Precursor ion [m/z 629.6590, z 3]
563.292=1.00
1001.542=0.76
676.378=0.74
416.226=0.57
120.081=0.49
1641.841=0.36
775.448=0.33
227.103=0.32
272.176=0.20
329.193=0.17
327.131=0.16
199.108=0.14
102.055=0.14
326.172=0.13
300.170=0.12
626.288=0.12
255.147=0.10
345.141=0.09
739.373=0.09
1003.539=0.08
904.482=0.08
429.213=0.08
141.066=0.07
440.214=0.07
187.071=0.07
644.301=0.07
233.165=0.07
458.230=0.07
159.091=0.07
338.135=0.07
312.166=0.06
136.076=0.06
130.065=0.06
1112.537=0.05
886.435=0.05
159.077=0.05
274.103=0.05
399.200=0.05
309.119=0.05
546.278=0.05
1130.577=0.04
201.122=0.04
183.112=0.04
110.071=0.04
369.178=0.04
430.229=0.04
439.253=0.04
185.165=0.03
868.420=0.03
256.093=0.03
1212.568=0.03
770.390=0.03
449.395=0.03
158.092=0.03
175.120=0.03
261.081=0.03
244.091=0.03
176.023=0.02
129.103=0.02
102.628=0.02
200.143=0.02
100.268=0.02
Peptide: ADGTIWLEPEVLFSGPR, 99%
Theoretical neutral mass: 1885.9574 Da; Mass error: -1.2 ppm; Explained intensity: 85%; Backbone bonds with an ion: 15 of 16; Protein's organism: Danio rerio
Marked peaks:
102.055 immonium E
120.081 immonium F
158.092 y1-NH3
159.077 a2
159.091 immonium W
175.120 y1
187.071 b2
199.108 internal-EP-CO
227.103 internal-EP
244.091 b3
255.147 y2-NH3
256.093 internal-DGT-H2O
272.176 y2
274.103 internal-DGT
300.170 internal-IW
312.166 y3-NH3
326.172 internal-PEV
327.131 b4-H2O
329.193 y3
345.141 b4
399.200 y4-NH3
416.226 y4
429.213 internal-WLE
430.229 a5
439.253 internal-PEVL
440.214 b5-H2O
458.230 b5
546.278 y5-NH3
563.292 y5
626.288 b6-H2O
644.301 b6
676.378 y6
739.373 b7-H2O
775.448 y7
868.420 b8-H2O
886.435 b8
904.482 y8
1001.542 y9
1112.537 b10
1130.577 y10

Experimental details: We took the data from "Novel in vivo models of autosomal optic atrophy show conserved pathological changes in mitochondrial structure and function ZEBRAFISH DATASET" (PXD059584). Organism: Danio rerio. The sample: material: larval heads. Cleaved with trypsin. Acquired on Q Exactive. Fragment peaks have been charge-reduced to 1+ wherever their charge could be determined.